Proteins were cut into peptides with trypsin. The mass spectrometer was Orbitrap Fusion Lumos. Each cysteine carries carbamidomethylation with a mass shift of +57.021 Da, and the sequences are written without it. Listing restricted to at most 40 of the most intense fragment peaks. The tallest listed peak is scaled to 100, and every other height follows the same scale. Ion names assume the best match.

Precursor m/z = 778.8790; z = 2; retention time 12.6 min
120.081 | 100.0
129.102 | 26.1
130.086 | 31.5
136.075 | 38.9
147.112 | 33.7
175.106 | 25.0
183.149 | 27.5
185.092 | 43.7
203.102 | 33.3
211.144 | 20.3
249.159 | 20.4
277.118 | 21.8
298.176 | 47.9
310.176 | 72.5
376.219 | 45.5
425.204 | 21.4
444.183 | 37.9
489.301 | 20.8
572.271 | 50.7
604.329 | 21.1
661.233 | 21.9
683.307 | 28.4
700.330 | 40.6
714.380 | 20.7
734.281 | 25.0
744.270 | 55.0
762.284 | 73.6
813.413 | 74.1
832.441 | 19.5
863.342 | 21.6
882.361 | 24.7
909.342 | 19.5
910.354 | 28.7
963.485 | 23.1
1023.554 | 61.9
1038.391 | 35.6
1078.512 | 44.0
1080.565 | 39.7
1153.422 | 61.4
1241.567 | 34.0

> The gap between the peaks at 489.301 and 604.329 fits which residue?
Here the gap is 115.028, a match for aspartate (D) with its residue mass of 115.027.

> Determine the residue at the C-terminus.
Lysine, written K.

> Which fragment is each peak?
147.112: y1 | 376.219: y3 | 489.301: y4 | 604.329: y5 | 832.441: y7 | 963.485: y8 | 1078.512: y9 | 1241.567: y10 | 203.102: b2 | 129.102: y1-H2O | 130.086: y1-NH3 | 185.092: b2-H2O | 298.176: b3-H2O | 175.106: a2 | 136.075: imm Y

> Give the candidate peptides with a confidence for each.
TTLYDMDIDITQK (99%)